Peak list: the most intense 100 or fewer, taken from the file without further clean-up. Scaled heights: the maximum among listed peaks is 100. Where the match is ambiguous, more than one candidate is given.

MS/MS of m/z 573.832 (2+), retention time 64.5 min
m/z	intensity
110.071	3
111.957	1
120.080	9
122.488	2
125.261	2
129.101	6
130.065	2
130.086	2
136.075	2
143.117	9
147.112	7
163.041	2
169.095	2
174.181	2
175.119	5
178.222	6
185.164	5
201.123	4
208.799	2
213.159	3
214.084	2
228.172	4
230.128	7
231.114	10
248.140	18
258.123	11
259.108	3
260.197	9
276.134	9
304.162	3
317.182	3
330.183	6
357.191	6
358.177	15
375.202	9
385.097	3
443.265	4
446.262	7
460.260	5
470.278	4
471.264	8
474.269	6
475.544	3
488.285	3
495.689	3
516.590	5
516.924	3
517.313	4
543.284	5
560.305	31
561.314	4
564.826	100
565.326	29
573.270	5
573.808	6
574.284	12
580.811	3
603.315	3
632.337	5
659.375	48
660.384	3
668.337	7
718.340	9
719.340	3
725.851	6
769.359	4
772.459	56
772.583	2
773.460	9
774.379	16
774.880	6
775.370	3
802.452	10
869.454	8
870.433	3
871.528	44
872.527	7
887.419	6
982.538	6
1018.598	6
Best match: QFVLVNGELK
Certainty: 99%
Chemical formula: C53H87N13O15 | Calculated monoisotopic mass: 1145.6445 Da | Bond coverage: 8 of 9 | Organism: Mus musculus | Precursor neutral mass: 1145.649 Da | Order taken from the database: G7-E8
Annotation: 120.080 (imm F), 129.101 (y1-H2O), 130.086 (y1-NH3), 147.112 (y1), 185.164 (int(VL-CO)), 213.159 (int(VL)), 248.140 (a2), 258.123 (b2-H2O), 259.108 (b2-NH3), 260.197 (y2), 276.134 (b2), 357.191 (b3-H2O), 358.177 (b3-NH3), 375.202 (b3), 446.262 (y4), 470.278 (b4-H2O), 471.264 (b4-NH3), 488.285 (b4), 543.284 (y5-NH3), 560.305 (y5), 561.314 (y5 M+1), 564.826 (p-H2O++), 565.326 (p-H2O++ M+1), 659.375 (y6), 660.384 (y6 M+1), 772.459 (y7), 773.460 (y7 M+1), 869.454 (b8-H2O), 870.433 (b8-NH3), 871.528 (y8), 872.527 (y8 M+1), 982.538 (b9-H2O), 1018.598 (y9)

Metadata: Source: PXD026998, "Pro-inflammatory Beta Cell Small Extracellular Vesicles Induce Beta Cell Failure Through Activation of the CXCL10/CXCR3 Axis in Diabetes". Sample origin: Mus musculus. The digest was prepared with trypsin. Spectra were acquired by HCD fragmentation; the instrument was Orbitrap Fusion Lumos.